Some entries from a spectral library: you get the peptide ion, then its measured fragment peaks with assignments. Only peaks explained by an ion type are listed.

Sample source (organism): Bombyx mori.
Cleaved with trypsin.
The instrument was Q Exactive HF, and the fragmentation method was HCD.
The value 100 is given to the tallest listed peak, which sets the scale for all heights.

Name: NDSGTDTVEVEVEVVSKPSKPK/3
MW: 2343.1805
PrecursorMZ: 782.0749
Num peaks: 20
129.102 46 y1-H2O+
202.083 38 a2+
230.078 100 b2+
244.166 29 y2+
317.110 17 b3+
556.346 34 y5+
771.473 23 y7+
776.066 45 prec-H2O+++
777.943 24 y14++
827.483 18 y15++
870.543 23 y8+
877.998 21 y16++
935.514 30 y17++
969.610 18 y9+
986.037 19 y18++
1014.548 45 y19++
1058.065 80 y20++
1098.654 27 y10+
1197.719 19 y11+
1326.768 24 y12+
Chance of being right: 99%